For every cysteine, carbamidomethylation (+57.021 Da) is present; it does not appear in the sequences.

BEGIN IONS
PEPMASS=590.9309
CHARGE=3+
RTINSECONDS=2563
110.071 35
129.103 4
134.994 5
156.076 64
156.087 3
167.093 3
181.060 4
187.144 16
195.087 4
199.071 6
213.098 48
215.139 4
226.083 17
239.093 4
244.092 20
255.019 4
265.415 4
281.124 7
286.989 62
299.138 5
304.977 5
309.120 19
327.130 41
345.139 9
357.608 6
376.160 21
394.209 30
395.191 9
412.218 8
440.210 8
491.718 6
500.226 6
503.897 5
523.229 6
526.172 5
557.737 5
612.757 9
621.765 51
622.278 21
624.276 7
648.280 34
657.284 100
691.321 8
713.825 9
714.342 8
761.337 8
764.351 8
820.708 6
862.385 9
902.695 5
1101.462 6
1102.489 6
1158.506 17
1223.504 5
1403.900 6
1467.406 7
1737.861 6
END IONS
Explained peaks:
- y1, 156.076
- y2, 213.098
- y3, 376.160
- y4, 523.229
- y5, 624.276
- y6, 761.337
- y7, 862.385
- y8²⁺, 500.226
- y9²⁺, 557.737
- y11²⁺, 621.765
- y12²⁺, 657.284
- y13²⁺, 713.825
- y14²⁺, 764.351
- b2, 244.092
- b3, 345.139
- y2-H2O, 195.087
- y11-H2O²⁺, 612.757
- y12-H2O²⁺, 648.280
- b2-H2O, 226.083
- b3-H2O, 327.130
- b4-H2O, 440.210
- internal-TI-CO, 187.144
- internal-TI, 215.139
- H immonium, 110.071
Matches:
* ENTIAGAN[Deamidated]HTHTFYGH (confidence 99%)
Modifications: deamidation on N8; Formula: C77H107N23O26; Theoretical neutral mass: 1769.7758 Da; Mass error: -2.8 ppm; Matched intensity: 64%; Bond coverage: 13 of 15; Organism: Homo sapiens; Precursor neutral mass: 1769.771 Da; Residues whose order the peaks leave open: E1-N2, G6-A7

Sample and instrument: This sample is of Homo sapiens origin. Fragmented by HCD.